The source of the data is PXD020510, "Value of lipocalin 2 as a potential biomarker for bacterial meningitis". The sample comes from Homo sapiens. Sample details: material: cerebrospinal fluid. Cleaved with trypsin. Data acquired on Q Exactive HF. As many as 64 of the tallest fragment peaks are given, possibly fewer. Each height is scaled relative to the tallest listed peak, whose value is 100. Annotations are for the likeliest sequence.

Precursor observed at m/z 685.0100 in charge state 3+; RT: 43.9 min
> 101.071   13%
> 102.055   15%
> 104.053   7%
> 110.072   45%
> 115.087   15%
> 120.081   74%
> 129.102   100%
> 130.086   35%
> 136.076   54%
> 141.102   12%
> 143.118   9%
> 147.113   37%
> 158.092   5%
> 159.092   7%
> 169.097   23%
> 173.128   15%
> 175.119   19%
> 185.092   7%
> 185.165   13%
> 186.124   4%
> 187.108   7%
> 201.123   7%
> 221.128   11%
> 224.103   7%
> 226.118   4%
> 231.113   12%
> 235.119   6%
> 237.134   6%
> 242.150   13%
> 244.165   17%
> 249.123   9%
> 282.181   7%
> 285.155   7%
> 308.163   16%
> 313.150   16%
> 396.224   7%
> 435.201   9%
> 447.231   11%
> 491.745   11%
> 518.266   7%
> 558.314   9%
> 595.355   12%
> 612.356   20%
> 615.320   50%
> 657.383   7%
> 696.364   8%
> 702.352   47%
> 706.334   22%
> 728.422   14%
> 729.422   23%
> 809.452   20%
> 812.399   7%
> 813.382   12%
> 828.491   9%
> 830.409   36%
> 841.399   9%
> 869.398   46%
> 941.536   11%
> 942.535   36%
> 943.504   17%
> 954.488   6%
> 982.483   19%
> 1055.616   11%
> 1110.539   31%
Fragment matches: 101.07 = immonium Q; 104.05 = immonium M; 136.08 = immonium Y; 158.09 = y1-NH3; 175.12 = y1; 226.12 = int PAG; 308.16 = y6^2; 313.15 = int QSP; 435.20 = b7^2; 447.23 = y4; 491.75 = b8^2; 518.27 = y5; 615.32 = y6; 702.35 = y7; 706.33 = b6; 812.40 = y8-H2O; 813.38 = y8-NH3; 830.41 = y8; 841.40 = a7; 869.40 = b7; 943.50 = y9; 954.49 = a8; 982.48 = b8; 1110.54 = b9
What it could be:
- SRPYMAYLQIQSPAGQSR (99%)
Calculated monoisotopic mass: 2052.0211 Da
Error: -6.3 ppm
Backbone bonds with an ion: 10 of 17
Precursor neutral mass: 2052.008 Da
Order taken from the database: S1-A6, G15-S17